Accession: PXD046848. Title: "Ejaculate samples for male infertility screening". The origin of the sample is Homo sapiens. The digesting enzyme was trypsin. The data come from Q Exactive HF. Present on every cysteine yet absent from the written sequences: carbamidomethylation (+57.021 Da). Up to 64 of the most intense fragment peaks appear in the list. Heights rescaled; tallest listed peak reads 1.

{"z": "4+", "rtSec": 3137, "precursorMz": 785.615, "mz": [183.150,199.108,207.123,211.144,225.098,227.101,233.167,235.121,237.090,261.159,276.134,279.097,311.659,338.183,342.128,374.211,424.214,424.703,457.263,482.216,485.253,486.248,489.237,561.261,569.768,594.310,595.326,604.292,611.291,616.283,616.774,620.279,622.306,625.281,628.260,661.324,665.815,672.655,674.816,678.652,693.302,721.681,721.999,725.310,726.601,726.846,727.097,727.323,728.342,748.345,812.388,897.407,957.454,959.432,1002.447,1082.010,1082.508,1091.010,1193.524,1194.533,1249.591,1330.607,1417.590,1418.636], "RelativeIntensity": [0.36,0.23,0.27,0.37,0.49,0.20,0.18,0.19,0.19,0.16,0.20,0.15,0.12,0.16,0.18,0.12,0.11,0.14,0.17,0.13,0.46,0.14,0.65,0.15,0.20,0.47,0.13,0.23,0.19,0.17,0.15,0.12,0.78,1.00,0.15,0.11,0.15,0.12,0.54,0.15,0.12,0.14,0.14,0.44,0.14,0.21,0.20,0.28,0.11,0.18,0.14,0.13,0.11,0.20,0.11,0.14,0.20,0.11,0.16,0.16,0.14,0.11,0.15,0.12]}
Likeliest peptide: HSLFHPEDTGQVFQVSHSFPHPLYDMS [0.99]
Molecular formula: C143H199N37O42S
Monoisotopic mass: 3138.4294 Da
Matched intensity: 71%
Cleavages seen: 18 of 26
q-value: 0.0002
Protein match: Prostate-specific antigen (KLK3, P07288)
Location: 78-104
Precursor neutral mass: 3138.431 Da
Specificity: one end was not made by the enzyme
Matched peaks:
y2 +MS	237.09
y5 +LYD	628.26
y6 +P	725.31
y8 +PH	959.43
y10 +SF	1193.52
y11 +H	1330.61
b2 +HS	225.10
b3 +L	338.18
b4 +F	485.25
b5 +H	622.31
b5 2+	311.66
b7 2+ +PE	424.70
b8 2+ +D	482.22
b10 2+ +TG	561.26
b11 2+ +Q	625.28
b12 2+ +V	674.82
b13 2+ +F	748.35
b14 2+ +Q	812.39
b18 3+	678.65
b19 2+ +F	1091.01
b5-H2O	604.29
b11-H2O 2+	616.28
b11-NH3 2+	616.77
b12-H2O 2+	665.82
b19-H2O 2+	1082.01
b19-NH3 2+	1082.51
a5	594.31
int. PL-CO	183.15
int. PE-CO	199.11
int. PL	211.14
int. PE	227.10
int. LF	261.16
int. FQ	276.13
int. YD	279.10
int. PED	342.13
int. PLYD	489.24
y10 M+1	1194.53